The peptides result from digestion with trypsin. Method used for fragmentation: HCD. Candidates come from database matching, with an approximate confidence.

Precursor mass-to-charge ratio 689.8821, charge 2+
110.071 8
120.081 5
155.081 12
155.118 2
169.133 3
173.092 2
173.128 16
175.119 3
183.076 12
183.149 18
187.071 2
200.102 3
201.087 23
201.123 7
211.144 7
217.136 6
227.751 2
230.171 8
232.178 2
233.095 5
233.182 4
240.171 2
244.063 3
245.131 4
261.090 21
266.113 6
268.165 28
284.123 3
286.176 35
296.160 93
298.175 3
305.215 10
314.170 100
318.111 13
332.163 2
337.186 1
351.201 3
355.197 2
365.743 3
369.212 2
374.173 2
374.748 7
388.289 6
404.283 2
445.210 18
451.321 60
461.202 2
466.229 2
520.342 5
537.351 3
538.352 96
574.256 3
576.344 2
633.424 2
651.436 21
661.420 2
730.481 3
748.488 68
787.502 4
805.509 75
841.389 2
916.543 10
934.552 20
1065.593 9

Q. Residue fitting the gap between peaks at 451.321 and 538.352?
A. Delta = 87.031; match: serine (S) (residue mass 87.032).

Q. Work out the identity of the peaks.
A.
m/z 451.321: y1
m/z 538.352: y2
m/z 651.436: y3
m/z 748.488: y4
m/z 805.509: y5
m/z 934.552: y6
m/z 1065.593: y7
m/z 201.087: b2
m/z 314.170: b3
m/z 445.210: b4
m/z 574.256: b5
m/z 520.342: y2-H2O
m/z 633.424: y3-H2O
m/z 730.481: y4-H2O
m/z 787.502: y5-H2O
m/z 916.543: y6-H2O
m/z 183.076: b2-H2O
m/z 296.160: b3-H2O
m/z 173.092: a2
m/z 286.176: a3
m/z 155.081: internal GP
m/z 173.128: internal SI-CO
m/z 183.149: internal PL-CO
m/z 187.071: internal EG
m/z 201.123: internal SI
m/z 211.144: internal PL
m/z 217.136: internal IM-CO
m/z 233.095: internal ME-CO
m/z 245.131: internal IM
m/z 261.090: internal ME
m/z 266.113: internal EGP-H2O
m/z 268.165: internal GPL
m/z 284.123: internal EGP
m/z 298.175: internal PLS
m/z 318.111: internal MEG
m/z 332.163: internal SIM
m/z 355.197: internal GPLS
m/z 374.173: internal IME
m/z 461.202: internal SIME
m/z 305.215: intact tag

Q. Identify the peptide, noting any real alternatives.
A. (ac)-ASIMEGPLSK(tmtpro), confident

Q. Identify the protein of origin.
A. Oxysterol-binding protein-related protein 9 (OSBPL9, Q96SU4), residues 2 to 11.

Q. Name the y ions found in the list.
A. y1, y2, y3, y4, y5, y6 and y7.